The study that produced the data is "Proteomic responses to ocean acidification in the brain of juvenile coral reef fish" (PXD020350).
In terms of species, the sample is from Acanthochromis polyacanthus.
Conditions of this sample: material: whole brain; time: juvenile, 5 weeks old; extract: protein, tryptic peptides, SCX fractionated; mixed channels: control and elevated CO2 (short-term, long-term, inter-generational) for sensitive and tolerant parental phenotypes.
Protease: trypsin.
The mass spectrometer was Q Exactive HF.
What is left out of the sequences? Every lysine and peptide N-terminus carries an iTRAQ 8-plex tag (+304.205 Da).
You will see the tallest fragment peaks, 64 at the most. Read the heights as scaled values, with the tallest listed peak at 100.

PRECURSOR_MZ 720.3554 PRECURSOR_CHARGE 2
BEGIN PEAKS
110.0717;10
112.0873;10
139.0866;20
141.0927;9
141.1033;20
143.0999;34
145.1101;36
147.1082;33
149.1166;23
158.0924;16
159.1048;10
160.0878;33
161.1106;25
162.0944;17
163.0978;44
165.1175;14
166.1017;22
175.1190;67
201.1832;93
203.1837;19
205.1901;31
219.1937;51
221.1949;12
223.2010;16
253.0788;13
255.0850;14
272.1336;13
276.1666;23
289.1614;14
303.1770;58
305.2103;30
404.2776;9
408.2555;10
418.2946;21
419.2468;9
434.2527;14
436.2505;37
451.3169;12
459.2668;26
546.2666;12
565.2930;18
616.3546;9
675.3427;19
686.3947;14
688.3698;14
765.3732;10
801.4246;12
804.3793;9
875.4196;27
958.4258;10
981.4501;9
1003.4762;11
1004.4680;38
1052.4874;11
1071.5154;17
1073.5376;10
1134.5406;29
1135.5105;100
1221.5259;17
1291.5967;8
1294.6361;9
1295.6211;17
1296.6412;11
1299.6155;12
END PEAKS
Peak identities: immonium R-NH3 112.09, y1-NH3 158.09, y1 175.12, y3-NH3 272.13, y3 289.16, whole tag 305.21, a1 408.26, b1 436.25, y5 459.27, b2 565.29, y7 675.34, b4 765.37, y8 804.38, y9 875.42, b6 981.45, y10 1004.47, b7 1052.49
First choice: MEAESEAVGGR, probability 99%
Elemental formula: C51[13C]7H98N17[15N]O22S
Matched intensity: 26%
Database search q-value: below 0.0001
Protein match: Heteroous nuclear ribonucleoprotein U like 1 (A0A3Q1F379)
Measured neutral mass: 1438.696 Da